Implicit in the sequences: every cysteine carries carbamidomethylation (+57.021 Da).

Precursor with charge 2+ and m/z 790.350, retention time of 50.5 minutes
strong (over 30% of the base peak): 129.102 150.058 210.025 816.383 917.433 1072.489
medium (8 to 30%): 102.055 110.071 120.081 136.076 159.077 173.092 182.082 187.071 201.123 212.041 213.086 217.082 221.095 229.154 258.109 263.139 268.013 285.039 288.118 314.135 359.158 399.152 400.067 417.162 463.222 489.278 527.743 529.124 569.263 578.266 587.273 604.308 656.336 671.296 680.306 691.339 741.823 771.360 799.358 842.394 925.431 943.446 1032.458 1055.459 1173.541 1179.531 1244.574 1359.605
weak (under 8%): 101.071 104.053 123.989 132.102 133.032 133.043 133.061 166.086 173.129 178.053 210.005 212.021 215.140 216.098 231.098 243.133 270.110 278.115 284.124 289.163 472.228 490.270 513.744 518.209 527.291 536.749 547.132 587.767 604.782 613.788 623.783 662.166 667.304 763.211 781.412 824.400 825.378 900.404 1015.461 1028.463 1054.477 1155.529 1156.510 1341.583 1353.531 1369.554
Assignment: QRELEDATETADAM (prob. 0.99)
Mods: none
Chemical formula: C62H102N18O28S
Explained intensity: 37%
Protein match: Myosin-9 (MYH9, P35579)
Protein positions: 1897-1910
Organism: Homo sapiens
Order not fixed by the main ion series: Q1-L4
Peak labels: 150.058 = y1; 221.095 = y2; 527.291 = b4; 656.336 = b5; 771.360 = b6; 842.394 = b7; 943.446 = b8; 472.228 = b8++; 1072.489 = b9; 536.749 = b9++; 1173.541 = b10; 587.273 = b10++; 1244.574 = b11; 1359.605 = b12; 680.306 = b12++; 825.378 = b7-NH3; 925.431 = b8-H2O; 463.222 = b8-H2O++; 1054.477 = b9-H2O; 1055.459 = b9-NH3; 527.743 = b9-H2O++; 1155.529 = b10-H2O; 1156.510 = b10-NH3; 578.266 = b10-H2O++; 613.788 = b11-H2O++; 1341.583 = b12-H2O; 671.296 = b12-H2O++; 101.071 = a1; 258.109 = int. ADA; 270.110 = int. DAT-H2O; 288.118 = int. DAT; 359.158 = int. TADA; 417.162 = int. EDAT; 102.055 = immonium E; 104.053 = immonium M

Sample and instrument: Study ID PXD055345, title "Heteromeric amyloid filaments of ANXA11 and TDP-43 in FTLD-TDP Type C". Sample source (organism): Homo sapiens. Recorded for this sample: material: prefrontal cortex, sarkosyl-insoluble filament extract; clinical group: FTLD-TDP type C; extract: sarkosyl-insoluble, chymotrypsin digest; fraction: 1. Proteolysis: chymotrypsin. Mass spectrometer Q Exactive Plus, fragmentation HCD.